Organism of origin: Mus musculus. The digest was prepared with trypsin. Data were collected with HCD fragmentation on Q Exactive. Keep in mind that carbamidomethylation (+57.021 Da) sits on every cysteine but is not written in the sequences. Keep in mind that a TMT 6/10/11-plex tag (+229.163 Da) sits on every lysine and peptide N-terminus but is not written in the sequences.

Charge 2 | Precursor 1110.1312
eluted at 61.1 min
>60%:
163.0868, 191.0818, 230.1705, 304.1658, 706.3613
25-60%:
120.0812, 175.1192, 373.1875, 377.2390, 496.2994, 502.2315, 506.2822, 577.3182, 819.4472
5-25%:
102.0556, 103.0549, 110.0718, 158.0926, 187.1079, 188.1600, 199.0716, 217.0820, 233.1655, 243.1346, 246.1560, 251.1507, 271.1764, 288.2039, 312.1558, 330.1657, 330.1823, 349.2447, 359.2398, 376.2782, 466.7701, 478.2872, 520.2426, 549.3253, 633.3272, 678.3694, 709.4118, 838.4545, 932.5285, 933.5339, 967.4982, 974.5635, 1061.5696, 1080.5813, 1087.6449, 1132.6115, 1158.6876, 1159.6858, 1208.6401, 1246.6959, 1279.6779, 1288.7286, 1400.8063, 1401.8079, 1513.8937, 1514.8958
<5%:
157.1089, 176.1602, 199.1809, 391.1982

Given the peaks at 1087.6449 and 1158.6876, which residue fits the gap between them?
The residue mass of alanine (A) is 71.0371, which matches the gap of 71.0427.

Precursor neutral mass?
Neutral mass: 2218.248 Da; formula: (m/z − 1.00728) × 2.

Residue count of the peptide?
The peptide has 18 residues.

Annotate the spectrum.
175.1192 y1+ +R | 288.2039 y2+ +I | 974.5635 y9+ | 1087.6449 y10+ +I | 1158.6876 y11+ +A | 1400.8063 y13+ +LE | 1513.8937 y14+ +I | 377.2390 b1+ +F | 506.2822 b2+ +E | 577.3182 b3+ +A | 706.3613 b4+ +E | 819.4472 b5+ +I | 932.5285 b6+ +L | 1061.5696 b7+ +E | 1132.6115 b8+ +A | 157.1089 y1-H2O+ | 158.0926 y1-NH3+ | 271.1764 y2-NH3+ | 349.2447 a1+ | 478.2872 a2+ | 549.3253 a3+ | 678.3694 a4+ | 102.0556 immonium E | 120.0812 immonium F | 230.1705 intact tag | 933.5339 b6+ M+1 | 1159.6858 y11+ M+1 | 1401.8079 y13+ M+1 | 1514.8958 y14+ M+1

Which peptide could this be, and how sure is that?
FEAEILEAISSNSVVIIR (prob. 0.99)

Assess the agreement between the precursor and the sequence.
The expected m/z is 1110.1279, making the error +3.0 ppm.

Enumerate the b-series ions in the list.
b1, b2, b3, b4, b5, b6, b7 and b8.

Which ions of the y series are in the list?
y1, y2, y9, y10, y11, y13 and y14.

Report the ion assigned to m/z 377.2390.
Identity of m/z 377.2390: b1+ - the first residue (F), charge 1+.